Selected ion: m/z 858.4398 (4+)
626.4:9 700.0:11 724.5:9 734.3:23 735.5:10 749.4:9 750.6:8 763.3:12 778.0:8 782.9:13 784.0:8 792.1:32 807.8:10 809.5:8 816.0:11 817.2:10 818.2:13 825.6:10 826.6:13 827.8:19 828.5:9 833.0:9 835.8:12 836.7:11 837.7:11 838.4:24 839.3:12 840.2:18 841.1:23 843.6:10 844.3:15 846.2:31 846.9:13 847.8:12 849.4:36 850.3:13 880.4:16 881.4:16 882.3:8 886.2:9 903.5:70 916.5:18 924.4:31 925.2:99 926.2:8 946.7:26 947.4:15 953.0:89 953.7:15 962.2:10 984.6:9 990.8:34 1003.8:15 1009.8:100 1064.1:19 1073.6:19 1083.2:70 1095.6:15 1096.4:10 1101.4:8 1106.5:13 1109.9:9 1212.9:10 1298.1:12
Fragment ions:
* 724.5 = y_6+
* 881.4 = y_17++
* 925.2 = y_18++ +S
* 953.0 = y_27+++
* 990.8 = y_28+++ +I
* 1009.8 = y_29+++ +G
* 1083.2 = y_31+++ +GY
* 903.5 = b_9+
* 792.1 = b_15++
* 835.8 = b_16++ +S
Best match: LAGYGISIQQISHTISGANVSSHTGNIELN[+0.9840]GYK (65%); or LAGYGISIQQISHTISGANVSSHTGN[+0.9840]IELNGYK (10%); or LAGYGISIQQISHTISGAN[+0.9840]VSSHTGNIELNGYK (5%)
Too few site-determining ions to place the modification firmly.

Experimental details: Species in the dataset: Bathymodiolus thermophilus and Bathymodiolus azoricus. The sample: material: gill tissue. Protease for the digest: trypsin. MS2 resolution: low (0.5 m/z tolerance).